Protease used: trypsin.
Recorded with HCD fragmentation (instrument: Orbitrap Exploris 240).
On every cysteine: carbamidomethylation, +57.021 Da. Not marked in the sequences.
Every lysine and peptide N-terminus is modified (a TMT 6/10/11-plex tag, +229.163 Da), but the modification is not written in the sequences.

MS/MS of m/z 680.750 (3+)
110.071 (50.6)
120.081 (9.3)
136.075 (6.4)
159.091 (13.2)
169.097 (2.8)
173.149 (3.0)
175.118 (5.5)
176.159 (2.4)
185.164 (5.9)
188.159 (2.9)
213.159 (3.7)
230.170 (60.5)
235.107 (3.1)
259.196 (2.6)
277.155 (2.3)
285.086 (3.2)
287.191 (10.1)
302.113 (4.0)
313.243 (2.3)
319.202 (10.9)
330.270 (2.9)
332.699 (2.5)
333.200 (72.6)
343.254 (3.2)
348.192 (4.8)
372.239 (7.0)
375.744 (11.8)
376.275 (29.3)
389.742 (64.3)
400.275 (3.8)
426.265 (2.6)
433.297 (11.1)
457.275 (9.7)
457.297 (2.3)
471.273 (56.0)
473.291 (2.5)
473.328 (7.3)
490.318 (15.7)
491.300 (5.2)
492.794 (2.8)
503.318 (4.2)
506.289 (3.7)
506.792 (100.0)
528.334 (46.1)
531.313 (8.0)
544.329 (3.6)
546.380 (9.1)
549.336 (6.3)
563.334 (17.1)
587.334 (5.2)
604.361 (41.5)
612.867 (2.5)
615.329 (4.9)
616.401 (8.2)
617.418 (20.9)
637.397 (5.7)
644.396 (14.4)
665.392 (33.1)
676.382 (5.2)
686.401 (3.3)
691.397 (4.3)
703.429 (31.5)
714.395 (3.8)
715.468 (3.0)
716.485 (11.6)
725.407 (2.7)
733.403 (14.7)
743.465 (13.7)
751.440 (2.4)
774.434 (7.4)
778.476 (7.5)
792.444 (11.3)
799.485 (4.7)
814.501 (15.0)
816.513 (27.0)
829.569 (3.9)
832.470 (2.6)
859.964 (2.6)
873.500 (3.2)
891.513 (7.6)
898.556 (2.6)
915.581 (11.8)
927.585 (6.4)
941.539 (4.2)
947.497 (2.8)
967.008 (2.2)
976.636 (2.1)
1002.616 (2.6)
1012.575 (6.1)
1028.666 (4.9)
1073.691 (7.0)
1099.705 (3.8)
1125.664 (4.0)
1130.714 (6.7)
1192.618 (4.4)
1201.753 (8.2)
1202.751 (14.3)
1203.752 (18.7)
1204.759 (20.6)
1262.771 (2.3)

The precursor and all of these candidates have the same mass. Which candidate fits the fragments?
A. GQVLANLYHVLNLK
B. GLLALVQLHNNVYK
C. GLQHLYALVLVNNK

C
Tally of matched b and y ions: 3 for A, 3 for B and 23 for C.

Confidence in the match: very high
Explained peaks:
* 110.07 = imm(H)
* 136.08 = imm(Y)
* 185.16 = internal LV-CO
* 213.16 = internal LV
* 230.17 = whole tag
* 235.11 = internal YA
* 259.20 = a1
* 277.16 = internal LY
* 287.19 = b1
* 333.20 = b4 2+
* 348.19 = internal LYA
* 376.28 = y1
* 389.74 = b5 2+
* 400.28 = b2
* 471.27 = b6 2+
* 473.29 = y2-NH3
* 490.32 = y2
* 506.79 = b7 2+
* 528.33 = b3
* 563.33 = b8 2+
* 587.33 = y3-NH3
* 604.36 = y3
* 612.87 = b9 2+
* 637.40 = a4
* 665.39 = b4
* 686.40 = y4-NH3
* 703.43 = y4
* 778.48 = b5
* 799.49 = y5-NH3
* 816.51 = y5
* 898.56 = y6-NH3
* 915.58 = y6
* 941.54 = b6
* 1012.58 = b7
* 1028.67 = y7
* 1099.71 = y8
* 1125.66 = b8
* 1262.77 = y9
Probably mixed in: GPFLVALGK/2 at m/z 680.44, with y2 433.30, b3 531.31, y3 546.38, y4 617.42, b4 644.40, y5 716.49, b5 743.47, b6 814.50, y6 829.57, b7 927.59, y7 976.64, y8 1073.69